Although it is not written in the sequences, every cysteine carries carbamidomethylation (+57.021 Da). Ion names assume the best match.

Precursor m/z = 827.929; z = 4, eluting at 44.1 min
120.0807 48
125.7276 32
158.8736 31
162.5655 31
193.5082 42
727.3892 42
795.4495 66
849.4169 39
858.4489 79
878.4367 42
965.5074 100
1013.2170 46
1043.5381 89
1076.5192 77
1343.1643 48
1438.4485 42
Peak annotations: 795.45 -> y7; 727.39 -> y13²⁺; 858.45 -> y15²⁺; 965.51 -> y17²⁺; 1043.54 -> y19²⁺; 849.42 -> b7; 1076.52 -> b10; 120.08 -> imm(F)
Suggested sequence: YARTDEIGVAFGVTIDFDTVNKTPHTATLR
Confidence: weak
Alternative assignments: nothing close
Observed mass: 3307.687 Da

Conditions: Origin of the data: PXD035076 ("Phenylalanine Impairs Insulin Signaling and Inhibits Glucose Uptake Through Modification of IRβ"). Source species: Homo sapiens. Experimental condition: strain: HepG2; material: cells; genotype: ectopic expression of FLAG-tagged insulin receptor; extract: anti-FLAG immunoprecipitate of insulin receptor, on-bead trypsin digest. The protein sample was treated with trypsin for digestion. Data were collected with HCD fragmentation on Orbitrap Fusion Lumos.